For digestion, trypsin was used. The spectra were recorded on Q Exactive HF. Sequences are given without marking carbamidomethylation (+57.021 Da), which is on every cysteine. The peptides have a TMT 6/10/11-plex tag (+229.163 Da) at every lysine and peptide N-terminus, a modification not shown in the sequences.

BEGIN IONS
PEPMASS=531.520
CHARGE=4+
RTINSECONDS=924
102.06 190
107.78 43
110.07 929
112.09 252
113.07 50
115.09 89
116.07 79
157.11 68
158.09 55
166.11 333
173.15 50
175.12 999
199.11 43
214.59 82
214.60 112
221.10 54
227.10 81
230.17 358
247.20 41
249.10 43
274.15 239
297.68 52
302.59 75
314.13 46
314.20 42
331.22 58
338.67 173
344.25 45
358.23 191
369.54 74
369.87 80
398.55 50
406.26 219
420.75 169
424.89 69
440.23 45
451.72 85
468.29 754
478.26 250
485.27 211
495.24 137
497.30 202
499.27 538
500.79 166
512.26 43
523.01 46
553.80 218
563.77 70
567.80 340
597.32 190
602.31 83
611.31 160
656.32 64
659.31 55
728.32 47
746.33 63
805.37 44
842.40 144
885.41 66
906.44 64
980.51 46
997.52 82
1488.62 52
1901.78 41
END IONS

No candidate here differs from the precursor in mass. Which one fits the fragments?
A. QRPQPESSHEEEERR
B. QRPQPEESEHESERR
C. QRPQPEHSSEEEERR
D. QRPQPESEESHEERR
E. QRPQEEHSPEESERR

Answer: E (QRPQEEHSPEESERR). b and y ions that find a matching peak: 6 for A, 7 for B, 6 for C, 6 for D and 14 for E.

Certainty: high, 99%
Peaks accounted for: 175.12 y1, 331.22 y2, 166.11 y2^2, 274.15 y4^2, 338.67 y5^2, 451.72 y7^2, 495.24 y8^2, 563.77 y9^2, 358.23 b1, 997.52 b6, 499.27 b6^2, 567.80 b7^2, 611.31 b8^2, 440.23 b9^3, 157.11 y1-H2O, 158.09 y1-NH3, 314.20 y2-NH3, 659.31 y5-NH3, 885.41 y7-NH3, 497.30 b2-NH3, 297.68 b3-NH3^2, 980.51 b6-NH3, 602.31 b8-H2O^2, 199.11 int(PE-CO), 227.10 int(PE), 314.13 int(SPE), 728.32 int(PEESER), 102.06 imm(E), 110.07 imm(H), 112.09 imm(R-NH3), 230.17 intact tag